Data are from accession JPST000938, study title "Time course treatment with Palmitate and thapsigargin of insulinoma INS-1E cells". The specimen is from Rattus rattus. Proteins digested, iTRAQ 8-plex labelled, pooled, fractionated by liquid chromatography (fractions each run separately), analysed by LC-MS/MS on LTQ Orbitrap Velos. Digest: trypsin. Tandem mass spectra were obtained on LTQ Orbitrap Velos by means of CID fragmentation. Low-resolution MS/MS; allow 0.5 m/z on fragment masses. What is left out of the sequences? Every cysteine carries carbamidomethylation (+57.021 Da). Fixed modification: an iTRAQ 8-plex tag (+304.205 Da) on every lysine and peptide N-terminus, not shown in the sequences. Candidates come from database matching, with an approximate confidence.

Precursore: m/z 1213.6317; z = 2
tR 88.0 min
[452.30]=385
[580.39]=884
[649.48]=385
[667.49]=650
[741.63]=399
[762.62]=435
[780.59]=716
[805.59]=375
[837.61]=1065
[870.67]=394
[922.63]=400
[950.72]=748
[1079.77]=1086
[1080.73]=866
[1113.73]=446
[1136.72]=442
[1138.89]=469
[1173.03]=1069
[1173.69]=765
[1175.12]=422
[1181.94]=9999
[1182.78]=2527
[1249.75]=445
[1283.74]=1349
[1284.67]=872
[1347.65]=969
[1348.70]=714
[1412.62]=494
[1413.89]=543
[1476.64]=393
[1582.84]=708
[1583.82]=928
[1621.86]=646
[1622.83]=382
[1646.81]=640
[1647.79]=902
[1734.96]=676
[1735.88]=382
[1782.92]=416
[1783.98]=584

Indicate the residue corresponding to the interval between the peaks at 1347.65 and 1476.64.
Observed 128.99, residue mass 129.04, matched to glutamate (E).

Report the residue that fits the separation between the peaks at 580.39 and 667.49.
Measured gap 87.10 versus residue mass 87.03: a match to serine (S).

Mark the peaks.
- 452.30: b_1
- 580.39: b_2
- 649.48: b_3-H2O
- 667.49: b_3
- 762.62: b_4-H2O
- 780.59: b_4
- 805.59: y_7
- 837.61: b_5
- 922.63: a_6
- 950.72: b_6
- 1079.77: b_7
- 1080.73: b_7 13C
- 1136.72: b_8
- 1249.75: b_9
- 1347.65: y_12
- 1348.70: y_12 13C
- 1476.64: y_13
- 1621.86: b_12
- 1622.83: b_12 13C
- 1646.81: y_15
- 1734.96: b_13
- 1735.88: b_13 13C

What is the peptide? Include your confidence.
FQSLGLEGLNEEIAM[+15.9949]ELGR
Confidence: 0.99
Could also be: none close

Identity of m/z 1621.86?
The annotation at m/z 1621.86 is b_12, which stands for the first 12 residues (FQSLGLEGLNEE), charge 1+.

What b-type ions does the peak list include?
b1, b2, b3, b4, b5, b6, b7, b8, b9, b12 and b13.

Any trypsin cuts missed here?
There are none.